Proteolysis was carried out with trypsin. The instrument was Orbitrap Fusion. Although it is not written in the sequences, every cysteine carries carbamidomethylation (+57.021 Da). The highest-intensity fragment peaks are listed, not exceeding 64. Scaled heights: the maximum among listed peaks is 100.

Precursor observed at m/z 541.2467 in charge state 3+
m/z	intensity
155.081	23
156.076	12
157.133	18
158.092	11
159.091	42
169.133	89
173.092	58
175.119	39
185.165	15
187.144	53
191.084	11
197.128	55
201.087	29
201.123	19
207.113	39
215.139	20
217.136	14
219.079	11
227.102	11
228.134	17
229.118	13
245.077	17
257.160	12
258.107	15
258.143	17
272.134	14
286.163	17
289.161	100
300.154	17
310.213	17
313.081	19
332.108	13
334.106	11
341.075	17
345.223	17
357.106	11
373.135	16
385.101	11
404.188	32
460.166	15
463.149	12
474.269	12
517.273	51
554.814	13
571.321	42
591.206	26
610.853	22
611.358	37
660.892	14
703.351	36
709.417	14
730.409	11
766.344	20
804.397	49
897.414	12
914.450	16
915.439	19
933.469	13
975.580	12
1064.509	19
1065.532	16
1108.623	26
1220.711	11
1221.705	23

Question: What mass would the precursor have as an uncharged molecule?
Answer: From (m/z − 1.00728) × 3 we get 1620.718 Da.

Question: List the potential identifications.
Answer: MSDEQVQTWLDNR
Reliability: confident
Not ruled out: -

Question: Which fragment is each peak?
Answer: y1-NH3 at 158.092; imm(W) at 159.091; y1 at 175.119; a2 at 191.084; b2 at 219.079; y2-NH3 at 272.134; y2 at 289.161; int SDE at 332.108; b3 at 334.106; int DEQ at 373.135; y3 at 404.188; int SDEQ at 460.166; b4 at 463.149; y4 at 517.273; b5 at 591.206; y5 at 703.351; y6 at 804.397; y7-H2O at 914.450; y7-NH3 at 915.439

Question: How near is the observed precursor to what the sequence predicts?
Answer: The deviation from the calculated m/z of 541.2473 is -1.2 ppm.

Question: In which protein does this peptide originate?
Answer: Oligopeptide/dipeptide ABC transporter, permease protein (SPO1658, Q5LSV8, Ruegeria pomeroyi), residues 45 to 57.

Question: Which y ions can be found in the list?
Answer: y1, y2, y3, y4, y5 and y6.

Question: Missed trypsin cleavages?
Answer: Missed cleavages: none.